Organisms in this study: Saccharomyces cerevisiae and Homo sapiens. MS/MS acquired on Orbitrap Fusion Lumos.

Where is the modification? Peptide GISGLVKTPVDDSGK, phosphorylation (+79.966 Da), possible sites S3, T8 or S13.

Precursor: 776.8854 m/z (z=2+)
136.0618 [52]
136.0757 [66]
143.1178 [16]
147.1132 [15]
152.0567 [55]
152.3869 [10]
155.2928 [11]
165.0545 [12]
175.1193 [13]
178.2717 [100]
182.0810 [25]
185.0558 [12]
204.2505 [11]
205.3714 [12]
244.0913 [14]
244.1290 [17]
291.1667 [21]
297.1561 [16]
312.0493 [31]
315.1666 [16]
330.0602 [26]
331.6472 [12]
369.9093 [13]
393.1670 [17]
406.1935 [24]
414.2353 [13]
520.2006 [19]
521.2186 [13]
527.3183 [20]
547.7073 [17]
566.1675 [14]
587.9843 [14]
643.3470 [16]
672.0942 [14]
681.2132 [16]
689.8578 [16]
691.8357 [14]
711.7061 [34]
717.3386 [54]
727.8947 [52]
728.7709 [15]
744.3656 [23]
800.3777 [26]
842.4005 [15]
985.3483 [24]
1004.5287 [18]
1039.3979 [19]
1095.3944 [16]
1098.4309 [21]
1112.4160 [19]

b4 at 315.1666 and b6 at 527.3183 can be explained by T8 but not by S3. The evidence from y3 at 291.1667, y4 at 406.1935 and y7 at 717.3386 fits T8 and not S13. The modified residue is T8: GISGLVKT[Phospho]PVDDSGK.

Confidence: confident, 99%
Peak identities: 143.1178: a2 | 147.1132: y1 | 291.1667: y3 | 297.1561: b4-H2O | 315.1666: b4 | 406.1935: y4 | 521.2186: y5 | 527.3183: b6 | 691.8357: y13^2 | 717.3386: y7 | 727.8947: p-H3PO4^2 | 800.3777: y8-H3PO4